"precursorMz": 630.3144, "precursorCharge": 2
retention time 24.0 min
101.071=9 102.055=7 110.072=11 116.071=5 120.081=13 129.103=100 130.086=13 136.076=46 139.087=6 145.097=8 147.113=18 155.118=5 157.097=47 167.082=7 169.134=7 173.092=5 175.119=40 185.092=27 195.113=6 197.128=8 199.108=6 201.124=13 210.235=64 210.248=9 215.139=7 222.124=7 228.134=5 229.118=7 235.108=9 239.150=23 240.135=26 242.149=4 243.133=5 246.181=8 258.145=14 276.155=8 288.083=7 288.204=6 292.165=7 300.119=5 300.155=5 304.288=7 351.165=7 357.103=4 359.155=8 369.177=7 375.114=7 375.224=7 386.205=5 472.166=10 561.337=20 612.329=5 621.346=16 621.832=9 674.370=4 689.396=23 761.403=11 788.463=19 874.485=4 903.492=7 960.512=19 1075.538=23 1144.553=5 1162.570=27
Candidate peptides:
1. PSN(deam)GDVQSSVIR	99%
Modified residues: deamidation on N3; Error: -0.9 ppm; Matched intensity: 35%; Bond coverage: 9 of 11; Order taken from the database: S8-V10
Annotated peaks:
101.071=9 [immonium Q] 102.055=7 [n/a] 110.072=11 [n/a] 116.071=5 [n/a] 120.081=13 [n/a] 129.103=100 [n/a] 130.086=13 [n/a] 136.076=46 [n/a] 139.087=6 [n/a] 145.097=8 [n/a] 147.113=18 [n/a] 155.118=5 [n/a] 157.097=47 [a2] 167.082=7 [b2-H2O] 169.134=7 [n/a] 173.092=5 [n/a] 175.119=40 [y1] 185.092=27 [b2] 195.113=6 [n/a] 197.128=8 [n/a] 199.108=6 [n/a] 201.124=13 [n/a] 210.235=64 [n/a] 210.248=9 [n/a] 215.139=7 [n/a] 222.124=7 [n/a] 228.134=5 [n/a] 229.118=7 [n/a] 235.108=9 [n/a] 239.150=23 [n/a] 240.135=26 [n/a] 242.149=4 [n/a] 243.133=5 [n/a] 246.181=8 [n/a] 258.145=14 [n/a] 276.155=8 [n/a] 288.083=7 [int(N(deam)GD)] 288.204=6 [y2] 292.165=7 [n/a] 300.119=5 [b3] 300.155=5 [n/a] 304.288=7 [n/a] 351.165=7 [n/a] 357.103=4 [n/a] 359.155=8 [n/a] 369.177=7 [n/a] 375.114=7 [int(SN(deam)GD)] 375.224=7 [n/a] 386.205=5 [n/a] 472.166=10 [b5] 561.337=20 [y5] 612.329=5 [n/a] 621.346=16 [n/a] 621.832=9 [n/a] 674.370=4 [n/a] 689.396=23 [y6] 761.403=11 [n/a] 788.463=19 [y7] 874.485=4 [n/a] 903.492=7 [y8] 960.512=19 [y9] 1075.538=23 [y10] 1144.553=5 [y11-H2O] 1162.570=27 [y11]

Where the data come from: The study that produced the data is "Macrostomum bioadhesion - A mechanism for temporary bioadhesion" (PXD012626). The sample derives from Macrostomum lignano. Conditions of this sample: strain: DV1. Protease: trypsin. Instrument and fragmentation method: Q Exactive, HCD.